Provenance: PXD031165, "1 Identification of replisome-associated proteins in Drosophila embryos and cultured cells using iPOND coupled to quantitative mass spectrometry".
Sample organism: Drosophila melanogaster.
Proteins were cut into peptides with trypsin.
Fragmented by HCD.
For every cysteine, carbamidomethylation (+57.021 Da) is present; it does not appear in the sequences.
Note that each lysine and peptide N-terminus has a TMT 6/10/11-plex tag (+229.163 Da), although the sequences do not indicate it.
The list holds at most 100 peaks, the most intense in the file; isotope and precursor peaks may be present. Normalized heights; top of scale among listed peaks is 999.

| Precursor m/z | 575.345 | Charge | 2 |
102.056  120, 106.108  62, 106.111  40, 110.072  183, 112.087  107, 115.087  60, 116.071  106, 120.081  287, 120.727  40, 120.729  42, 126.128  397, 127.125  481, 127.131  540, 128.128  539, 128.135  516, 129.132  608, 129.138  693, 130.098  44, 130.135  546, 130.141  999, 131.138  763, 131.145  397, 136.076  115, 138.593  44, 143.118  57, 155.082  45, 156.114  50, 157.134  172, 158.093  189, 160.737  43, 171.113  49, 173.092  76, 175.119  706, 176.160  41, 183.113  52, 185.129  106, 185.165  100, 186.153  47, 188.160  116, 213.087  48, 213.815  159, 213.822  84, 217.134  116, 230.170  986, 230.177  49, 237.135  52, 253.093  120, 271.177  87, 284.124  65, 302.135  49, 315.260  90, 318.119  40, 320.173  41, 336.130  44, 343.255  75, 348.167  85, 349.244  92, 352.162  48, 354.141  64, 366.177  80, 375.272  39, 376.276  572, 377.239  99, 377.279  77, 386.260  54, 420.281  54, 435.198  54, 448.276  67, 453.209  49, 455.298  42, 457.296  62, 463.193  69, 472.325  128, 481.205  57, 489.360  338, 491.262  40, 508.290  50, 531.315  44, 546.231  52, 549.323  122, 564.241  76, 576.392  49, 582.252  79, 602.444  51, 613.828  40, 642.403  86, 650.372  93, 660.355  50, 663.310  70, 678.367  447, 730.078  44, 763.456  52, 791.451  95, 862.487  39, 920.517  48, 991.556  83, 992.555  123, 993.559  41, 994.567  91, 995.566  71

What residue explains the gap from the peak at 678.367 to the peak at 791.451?
The distance between the peaks is 113.084, which fits the residue mass of leucine or isoleucine (L/I), 113.084.

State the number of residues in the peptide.
It has 8 residues.

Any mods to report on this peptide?
The answer is no.

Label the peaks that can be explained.
| m/z | ion |
|---|---|
| 175.119 | y1 +R |
| 472.325 | y4 +LAI |
| 377.239 | b1 +F |
| 448.276 | b2 +A |
| 549.323 | b3 +T |
| 678.367 | b4 +E |
| 791.451 | b5 +L |
| 862.487 | b6 +A |
| 158.093 | y1-17 |
| 271.177 | y2-17 |
| 455.298 | y4-17 |
| 531.315 | b3-18 |
| 660.355 | b4-18 |
| 349.244 | a1 |
| 420.281 | a2 |
| 650.372 | a4 |
| 763.456 | a5 |
| 284.124 | int ATE-18 |
| 302.135 | int ATE |
| 102.056 | immonium E |
| 112.087 | immonium R-17 |
| 120.081 | immonium F |
| 230.170 | cleaved tag |
| 126.128 | tag reporter |
| 127.125 | tag reporter |
| 127.131 | tag reporter |
| 128.128 | tag reporter |
| 128.135 | tag reporter |
| 129.132 | tag reporter |
| 129.138 | tag reporter |
| 130.135 | tag reporter |
| 130.141 | tag reporter |
| 131.138 | tag reporter |
| 131.145 | tag reporter |

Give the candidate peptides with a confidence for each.
FATELAIR
Estimated confidence: 0.99